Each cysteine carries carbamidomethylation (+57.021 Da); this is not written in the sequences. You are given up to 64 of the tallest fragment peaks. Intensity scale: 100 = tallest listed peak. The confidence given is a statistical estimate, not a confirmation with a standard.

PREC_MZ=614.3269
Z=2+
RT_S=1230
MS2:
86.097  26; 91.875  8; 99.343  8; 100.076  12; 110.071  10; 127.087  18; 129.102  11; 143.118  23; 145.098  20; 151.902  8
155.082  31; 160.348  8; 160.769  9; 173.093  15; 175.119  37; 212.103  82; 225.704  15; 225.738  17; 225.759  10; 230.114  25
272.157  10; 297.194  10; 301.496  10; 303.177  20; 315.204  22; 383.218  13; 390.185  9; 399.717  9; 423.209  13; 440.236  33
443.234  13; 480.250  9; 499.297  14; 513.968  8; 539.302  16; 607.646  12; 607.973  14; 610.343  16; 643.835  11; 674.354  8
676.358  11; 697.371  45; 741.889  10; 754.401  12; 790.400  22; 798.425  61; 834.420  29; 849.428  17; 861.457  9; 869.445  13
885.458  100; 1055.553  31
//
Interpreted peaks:
mz,ion
175.119,y1
303.177,y2
440.236,y3
539.302,y4
610.343,y5
697.371,y6
798.425,y7
399.717,y7 2+
885.458,y8
443.234,y8 2+
1055.553,y10
173.093,b2
230.114,b3
423.209,y3-NH3
155.082,b2-H2O
212.103,b3-H2O
145.098,a2
86.097,imm(L/I)
110.071,imm(H)
Best candidate: ATGLSTSAVHQR
Match confidence: secure, 99%
Formula: C50H86N18O18
Calculated monoisotopic mass: 1226.6367 Da
Share of listed intensity explained: 59%
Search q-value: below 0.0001
Stretches of unproven order: A1-T2

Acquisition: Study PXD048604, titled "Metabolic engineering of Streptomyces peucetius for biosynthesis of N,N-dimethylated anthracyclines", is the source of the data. Biological source: Streptomyces peucetius subsp. caesius. Cleaved with trypsin. Fragment spectra were generated by HCD and measured on Q Exactive HF.